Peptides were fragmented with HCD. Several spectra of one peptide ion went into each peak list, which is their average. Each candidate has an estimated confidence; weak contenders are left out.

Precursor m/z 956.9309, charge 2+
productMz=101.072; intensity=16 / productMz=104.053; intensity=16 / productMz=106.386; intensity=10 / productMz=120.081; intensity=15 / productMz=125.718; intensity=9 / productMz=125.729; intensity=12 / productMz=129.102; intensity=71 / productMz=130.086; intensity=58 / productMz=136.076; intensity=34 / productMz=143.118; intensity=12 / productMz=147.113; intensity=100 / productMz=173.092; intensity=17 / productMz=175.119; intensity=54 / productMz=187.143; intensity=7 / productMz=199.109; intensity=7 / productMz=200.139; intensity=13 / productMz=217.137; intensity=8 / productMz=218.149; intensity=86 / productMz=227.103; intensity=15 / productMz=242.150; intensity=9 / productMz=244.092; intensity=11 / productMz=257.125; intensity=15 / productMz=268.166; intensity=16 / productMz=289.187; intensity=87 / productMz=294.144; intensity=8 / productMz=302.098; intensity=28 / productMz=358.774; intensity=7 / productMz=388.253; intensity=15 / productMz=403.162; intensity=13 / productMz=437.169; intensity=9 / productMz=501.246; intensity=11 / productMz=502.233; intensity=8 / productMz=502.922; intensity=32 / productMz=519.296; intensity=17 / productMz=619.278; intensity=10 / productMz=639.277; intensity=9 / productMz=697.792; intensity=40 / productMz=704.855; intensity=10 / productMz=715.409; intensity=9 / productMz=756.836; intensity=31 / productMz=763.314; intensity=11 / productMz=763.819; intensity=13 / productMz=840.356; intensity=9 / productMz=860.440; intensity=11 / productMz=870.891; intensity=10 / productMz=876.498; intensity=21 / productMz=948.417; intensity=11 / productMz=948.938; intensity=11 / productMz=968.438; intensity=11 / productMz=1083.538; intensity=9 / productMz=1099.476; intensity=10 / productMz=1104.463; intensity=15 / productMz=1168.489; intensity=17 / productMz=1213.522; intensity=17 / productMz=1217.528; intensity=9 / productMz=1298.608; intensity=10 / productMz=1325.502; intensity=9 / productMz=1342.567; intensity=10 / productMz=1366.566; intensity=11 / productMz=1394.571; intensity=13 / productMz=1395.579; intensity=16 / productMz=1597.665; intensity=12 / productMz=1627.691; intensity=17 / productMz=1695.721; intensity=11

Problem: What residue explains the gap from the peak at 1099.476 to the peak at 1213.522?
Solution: For a gap of 114.046, the match is asparagine (N), with residue mass 114.043.

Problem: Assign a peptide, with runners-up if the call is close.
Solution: ATIDGLENMNS(ph)PAMVAAK
P(correct): 99%
Competing matches: none

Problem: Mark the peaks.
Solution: 147.11 -> y1 +K | 218.15 -> y2 +A | 289.19 -> y3 +A | 388.25 -> y4 +V | 519.30 -> y5 +M | 968.44 -> y9 | 1099.48 -> y10 +M | 1213.52 -> y11 +N | 1342.57 -> y12 +E | 756.84 -> y14++ +GL | 1627.69 -> y15 +D | 870.89 -> y16++ +I | 173.09 -> b2 +AT | 1394.57 -> b13 | 1695.72 -> b16 +MVA | 129.10 -> y1-H2O | 130.09 -> y1-NH3 | 200.14 -> y2-H2O | 501.25 -> y10-H3PO4++ | 1325.50 -> y12-NH3 | 268.17 -> b3-H2O | 1366.57 -> a13 | 948.42 -> p-NH3++ | 242.15 -> internal-VAA | 244.09 -> internal-EN | 104.05 -> immonium M | 1395.58 -> b13 13C

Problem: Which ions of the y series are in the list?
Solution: y1, y2, y3, y4, y5, y9, y10, y11, y12, y14, y15 and y16.